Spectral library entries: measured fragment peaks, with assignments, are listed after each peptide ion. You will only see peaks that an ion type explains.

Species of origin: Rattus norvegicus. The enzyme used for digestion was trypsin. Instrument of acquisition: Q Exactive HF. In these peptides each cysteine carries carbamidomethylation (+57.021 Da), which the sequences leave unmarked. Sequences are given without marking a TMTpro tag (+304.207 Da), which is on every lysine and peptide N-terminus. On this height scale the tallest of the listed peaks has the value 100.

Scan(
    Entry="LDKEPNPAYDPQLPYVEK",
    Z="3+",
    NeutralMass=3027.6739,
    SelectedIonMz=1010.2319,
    peaks=[(169.097, 1, "int(PA)"), (198.124, 1, "int(PQ-CO)"), (226.119, 10, "int(PQ)"), (233.128, 3, "int(PY-CO)"), (261.124, 4, "int(PY)"), (305.215, 4, "cleaved tag"), (339.203, 6, "int(PQL)"), (341.146, 2, "int(EPN)"), (360.192, 2, "int(PYV)"), (418.299, 4, "b1"), (447.188, 6, "int(PAYD)"), (451.320, 16, "y1"), (454.230, 1, "int(DPQL)"), (489.234, 1, "int(PYVE)"), (533.325, 8, "b2"), (562.352, 3, "y2-H2O"), (580.363, 19, "y2"), (658.284, 2, "int(PNPAYD)"), (672.300, 2, "int(PAYDPQ)"), (679.432, 16, "y3"), (698.388, 1, "int(PQLPYV)"), (773.448, 2, "int(KEPN)"), (842.495, 9, "y4"), (921.537, 3, "y5-H2O"), (939.547, 100, "y5"), (965.628, 5, "b3"), (1052.632, 13, "y6"), (1066.676, 3, "a4"), (1094.671, 30, "b4"), (1163.667, 2, "y7-NH3"), (1180.693, 2, "y7"), (1191.725, 2, "b5"), (1277.745, 24, "y8"), (1277.766, 4, "a6"), (1288.748, 3, "b6-NH3"), (1305.767, 49, "b6"), (1374.824, 2, "a7"), (1392.772, 4, "y9"), (1402.820, 8, "b7"), (1445.863, 12, "a8"), (1456.834, 3, "b8-NH3"), (1473.857, 35, "b8"), (1555.835, 2, "y10"), (1608.925, 8, "a9"), (1619.907, 1, "b9-NH3"), (1636.920, 17, "b9"), (1723.923, 1, "y12"), (1734.928, 6, "b10-NH3"), (1751.947, 89, "b10"), (1849.002, 3, "b11"), (1935.022, 1, "y14"), (1949.065, 6, "a12"), (1960.044, 4, "b12-NH3"), (1977.059, 19, "b12"), (2062.152, 2, "a13"), (2090.143, 6, "b13")]
)
Certainty: 99%

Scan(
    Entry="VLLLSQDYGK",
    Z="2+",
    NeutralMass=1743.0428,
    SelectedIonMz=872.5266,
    peaks=[(136.076, 19, "imm Y"), (201.123, 4, "int(LS)"), (216.098, 3, "int(SQ)"), (305.214, 40, "cleaved tag"), (376.287, 26, "a1"), (404.283, 63, "b1"), (451.320, 50, "y1"), (489.372, 4, "a2"), (508.341, 31, "y2"), (517.366, 51, "b2"), (602.456, 7, "a3"), (630.451, 60, "b3"), (671.404, 42, "y3"), (715.542, 3, "a4"), (743.534, 38, "b4"), (786.431, 20, "y4"), (812.556, 3, "b5-H2O"), (830.565, 12, "b5"), (897.463, 5, "y5-NH3"), (914.488, 13, "y5"), (940.616, 5, "b6-H2O"), (958.625, 6, "b6"), (1001.522, 45, "y6"), (1073.652, 28, "b7"), (1114.606, 25, "y7"), (1227.689, 19, "y8"), (1236.719, 12, "b8"), (1293.739, 4, "b9"), (1340.773, 24, "y9"), (1744.048, 100, "parent")]
)
Certainty: 99%

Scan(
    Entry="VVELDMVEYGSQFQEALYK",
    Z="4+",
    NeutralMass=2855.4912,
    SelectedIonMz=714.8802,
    peaks=[(120.081, 13, "imm F"), (136.076, 24, "imm Y"), (198.087, 1, "int(SQ-H2O)"), (201.123, 5, "int(VE-CO)"), (216.098, 3, "int(SQ)"), (229.118, 10, "int(VE)"), (258.107, 5, "int(QE)"), (273.119, 2, "int(GSQ)"), (276.135, 5, "int(QF)"), (305.215, 5, "cleaved tag"), (329.146, 2, "int(QEA)"), (340.150, 2, "int(ELD-H2O)"), (358.161, 3, "int(ELD)"), (360.158, 1, "int(LDM)"), (376.288, 2, "a1"), (387.167, 2, "int(FQE-H2O)"), (404.283, 10, "b1"), (405.177, 3, "int(FQE)"), (420.188, 1, "int(GSQF)"), (436.183, 2, "int(YGSQ)"), (451.320, 45, "y1"), (457.227, 1, "int(VELD)"), (476.214, 1, "int(FQEA)"), (503.352, 14, "b2"), (604.398, 1, "a3"), (614.384, 64, "y2"), (632.394, 31, "b3"), (727.468, 22, "y3"), (745.478, 12, "b4"), (798.505, 14, "y4"), (842.494, 1, "b5-H2O"), (860.505, 100, "b5"), (909.538, 2, "y5-H2O"), (927.547, 11, "y5"), (963.550, 3, "a6"), (991.546, 44, "b6"), (1038.584, 2, "y6-NH3"), (1055.607, 5, "y6"), (1062.618, 1, "a7"), (1090.615, 16, "b7"), (1202.677, 4, "y7"), (1219.657, 14, "b8"), (1382.722, 3, "b9"), (1439.742, 2, "b10"), (1801.899, 2, "b13")]
)
Certainty: 99%

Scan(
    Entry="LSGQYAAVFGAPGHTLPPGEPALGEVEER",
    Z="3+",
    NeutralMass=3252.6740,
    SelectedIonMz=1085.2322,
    peaks=[(110.071, 9, "imm H"), (120.081, 2, "imm F"), (136.076, 3, "imm Y"), (175.119, 3, "y1"), (239.114, 1, "int(HT)"), (292.141, 3, "int(PGH)"), (304.162, 4, "y2"), (305.214, 1, "cleaved tag"), (381.177, 3, "int(PPGE)"), (390.303, 1, "a1"), (393.188, 4, "int(PGHT)"), (418.298, 5, "b1"), (505.330, 2, "b2"), (506.272, 4, "int(PGHTL)"), (532.273, 2, "y4"), (562.352, 1, "b3"), (690.411, 9, "b4"), (718.336, 3, "y6"), (825.480, 1, "a5"), (853.474, 12, "b5"), (924.511, 9, "b6"), (967.554, 1, "a7"), (995.548, 30, "b7"), (999.511, 20, "y9"), (1066.623, 1, "a8"), (1094.617, 23, "b8"), (1185.574, 8, "y11"), (1241.686, 9, "b9"), (1282.628, 17, "y12"), (1298.708, 12, "b10"), (1341.750, 3, "a11"), (1361.664, 10, "y13-H2O"), (1369.745, 23, "b11"), (1379.681, 100, "y13"), (1474.753, 1, "y14-H2O"), (1492.765, 11, "y14"), (1505.809, 2, "b13-H2O"), (1523.818, 2, "b13"), (1593.812, 10, "y15"), (1632.882, 7, "a14"), (1660.877, 11, "b14"), (1730.871, 2, "y16"), (1733.929, 5, "a15"), (1743.914, 13, "b15-H2O"), (1761.925, 16, "b15"), (1787.894, 2, "y17"), (1847.013, 12, "a16"), (1856.998, 11, "b16-H2O"), (1866.934, 3, "y18-H2O"), (1875.008, 10, "b16"), (1884.946, 10, "y18"), (1972.061, 2, "b17"), (2013.005, 2, "y20"), (2160.073, 2, "y21"), (3079.551, 1, "b28"), (3253.683, 13, "parent")]
)
Certainty: 99%